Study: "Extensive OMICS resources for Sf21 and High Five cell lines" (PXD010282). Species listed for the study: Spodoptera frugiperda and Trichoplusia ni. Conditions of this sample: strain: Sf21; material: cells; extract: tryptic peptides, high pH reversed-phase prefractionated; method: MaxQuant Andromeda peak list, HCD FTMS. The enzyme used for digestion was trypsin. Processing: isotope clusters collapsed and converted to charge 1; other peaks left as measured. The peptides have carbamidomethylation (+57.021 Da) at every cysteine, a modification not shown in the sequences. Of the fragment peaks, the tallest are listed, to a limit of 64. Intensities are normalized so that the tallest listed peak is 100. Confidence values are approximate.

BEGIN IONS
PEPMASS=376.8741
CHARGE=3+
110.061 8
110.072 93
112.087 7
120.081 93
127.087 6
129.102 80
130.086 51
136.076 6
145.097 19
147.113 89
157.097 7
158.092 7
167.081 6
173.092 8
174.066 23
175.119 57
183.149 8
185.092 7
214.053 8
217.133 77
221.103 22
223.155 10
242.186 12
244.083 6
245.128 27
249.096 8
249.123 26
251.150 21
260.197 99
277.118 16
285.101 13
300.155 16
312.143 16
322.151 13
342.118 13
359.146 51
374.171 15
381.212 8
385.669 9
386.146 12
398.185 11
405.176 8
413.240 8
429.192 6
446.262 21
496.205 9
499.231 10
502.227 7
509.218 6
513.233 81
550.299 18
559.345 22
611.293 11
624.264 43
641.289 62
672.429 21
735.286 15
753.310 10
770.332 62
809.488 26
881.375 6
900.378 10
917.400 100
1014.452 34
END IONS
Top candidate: ATM(ox)HLLADLK
Match confidence: 99%
Elemental formula: C49H85N13O15S; Intensity explained: 35%; Bond coverage: 7 of 9; Order taken from the database: A1-T2, A7-D8
Fragment matches: 110.072 [immonium H], 129.102 [y1-H2O+], 130.086 [y1-NH3+], 145.097 [a2+], 147.113 [y1+], 173.092 [b2+], 242.186 [y2-H2O+], 260.197 [y2+], 300.155 [internal LAD], 398.185 [internal M(ox)HL], 413.240 [internal LLAD], 446.262 [y4+], 499.231 [internal TM(ox)HL], 559.345 [y5+], 672.429 [y6+], 809.488 [y7+]